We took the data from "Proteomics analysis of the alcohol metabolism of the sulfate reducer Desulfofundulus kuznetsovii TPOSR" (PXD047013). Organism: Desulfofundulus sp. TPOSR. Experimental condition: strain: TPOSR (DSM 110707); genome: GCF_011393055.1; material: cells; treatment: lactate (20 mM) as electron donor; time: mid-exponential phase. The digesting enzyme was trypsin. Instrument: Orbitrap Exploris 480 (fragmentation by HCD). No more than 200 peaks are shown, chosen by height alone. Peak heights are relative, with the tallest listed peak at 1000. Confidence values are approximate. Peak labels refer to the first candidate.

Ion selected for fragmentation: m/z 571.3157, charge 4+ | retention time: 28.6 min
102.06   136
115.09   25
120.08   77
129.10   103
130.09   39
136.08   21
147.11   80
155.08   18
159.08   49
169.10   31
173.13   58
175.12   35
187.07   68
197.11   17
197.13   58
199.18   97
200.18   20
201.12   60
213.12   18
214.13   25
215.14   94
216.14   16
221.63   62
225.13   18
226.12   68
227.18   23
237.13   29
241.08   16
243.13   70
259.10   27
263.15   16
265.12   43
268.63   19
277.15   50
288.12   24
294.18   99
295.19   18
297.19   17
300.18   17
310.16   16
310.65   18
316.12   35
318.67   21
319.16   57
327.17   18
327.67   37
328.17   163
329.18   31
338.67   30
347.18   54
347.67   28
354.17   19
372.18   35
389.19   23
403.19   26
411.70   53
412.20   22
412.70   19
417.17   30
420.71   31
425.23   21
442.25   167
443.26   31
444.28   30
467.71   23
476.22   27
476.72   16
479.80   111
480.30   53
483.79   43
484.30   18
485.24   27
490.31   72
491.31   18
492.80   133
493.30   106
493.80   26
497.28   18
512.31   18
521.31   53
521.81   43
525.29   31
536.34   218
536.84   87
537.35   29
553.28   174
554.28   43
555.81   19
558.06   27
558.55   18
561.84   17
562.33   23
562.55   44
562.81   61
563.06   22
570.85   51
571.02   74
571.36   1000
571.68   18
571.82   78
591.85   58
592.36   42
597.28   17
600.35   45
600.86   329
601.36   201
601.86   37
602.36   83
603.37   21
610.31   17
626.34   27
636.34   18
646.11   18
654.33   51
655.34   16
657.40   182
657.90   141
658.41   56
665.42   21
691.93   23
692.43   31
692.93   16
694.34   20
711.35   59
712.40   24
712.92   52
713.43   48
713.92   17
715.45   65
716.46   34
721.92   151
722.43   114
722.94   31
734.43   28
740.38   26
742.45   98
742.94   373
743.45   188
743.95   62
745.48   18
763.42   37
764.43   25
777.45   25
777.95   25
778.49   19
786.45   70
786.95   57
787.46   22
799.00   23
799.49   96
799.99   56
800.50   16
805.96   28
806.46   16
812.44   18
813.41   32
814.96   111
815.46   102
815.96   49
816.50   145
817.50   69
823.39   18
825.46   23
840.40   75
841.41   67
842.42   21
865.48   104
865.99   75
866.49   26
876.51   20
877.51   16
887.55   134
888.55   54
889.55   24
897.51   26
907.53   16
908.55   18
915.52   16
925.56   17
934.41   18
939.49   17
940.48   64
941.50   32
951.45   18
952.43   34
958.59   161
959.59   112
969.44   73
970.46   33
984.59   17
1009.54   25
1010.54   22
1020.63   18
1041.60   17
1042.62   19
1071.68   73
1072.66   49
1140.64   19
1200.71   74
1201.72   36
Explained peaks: y1 +K (147.11); y2 +F (294.18); y3(2+) +V (197.13); y4 +P (490.31); y6 +RV (745.48); y8 +AA (887.55); y8(2+) (444.28); y9 +A (958.59); y9(2+) (479.80); y10 +I (1071.68); y10(2+) (536.34); y11 +E (1200.71); y11(2+) (600.86); y12(2+) +I (657.40); y13(2+) +E (721.92); y14(2+) +E (786.45); y15(2+) +G (814.96); y16(2+) +T (865.48); b2 +GR (214.13); b3 +N (328.17); b4 +P (425.23); b4(2+) (213.12); b5 +Q (553.28); b5(2+) (277.15); b6 +T (654.33); b6(2+) (327.67); b7 +G (711.35); b8 +E (840.40); b8(2+) (420.71); b9 +E (969.44); y1-18 (129.10); y1-17 (130.09); y7-17 (799.49); y11-18(2+) (591.85); y13-18(2+) (712.92); y14-18(2+) (777.45); y15-18(2+) (805.96); b2-17 (197.11); b5-17(2+) (268.63); b6-18(2+) (318.67); b6-17(2+) (319.16); b7-17 (694.34); b7-18(2+) (347.18); b7-17(2+) (347.67); b8-18(2+) (411.70); b9-18(2+) (476.22); b9-17(2+) (476.72); b11-18(2+) (597.28); a3 (300.18); a5 (525.29); a6 (626.34); int(TG) (159.08); int(GE) (187.07); int(EI-28) (215.14); int(EI-18) (225.13); int(PQ) (226.12); int(EE-18) (241.08); int(EI) (243.13); int(EE) (259.10); int(TGE) (288.12); int(GEE) (316.12); imm(E) (102.06); imm(F) (120.08); int(EI-28) isotope (216.14); y2 isotope (295.19); b3 isotope (329.18); b8-18(2+) isotope (412.20); b8-18(2+) 2nd isotope (412.70); y9(2+) isotope (480.30); y4 isotope (491.31); y10(2+) isotope (536.84); y10(2+) 2nd isotope (537.35); y11-18(2+) isotope (592.36); y11(2+) isotope (601.36); y11(2+) 2nd isotope (601.86); b6 isotope (655.34); y12(2+) isotope (657.90); y12(2+) 2nd isotope (658.41); y13-18(2+) isotope (713.43); y13-18(2+) 2nd isotope (713.92); y13(2+) isotope (722.43); y13(2+) 2nd isotope (722.94); y14-18(2+) isotope (777.95); y14(2+) isotope (786.95); y7-17 isotope (800.50); y15-18(2+) isotope (806.46); y15(2+) isotope (815.46); y15(2+) 2nd isotope (815.96); y16(2+) isotope (865.99); y16(2+) 2nd isotope (866.49); y8 isotope (888.55); y8 2nd isotope (889.55); y9 isotope (959.59); y11 isotope (1201.72)
Call: GRNPQTGEEIEIAAARVPVFK, probability 99%
Calculated monoisotopic mass: 2281.2179 Da; Error: +6.9 ppm; Matched intensity: 53%; Protein match: DNA-binding protein HU-beta (SAMN02745219_01013, A0A1M6DV52); Location: 60-80; Neutral mass: 2281.234 Da; Order taken from the database: G1-R2, R16-V17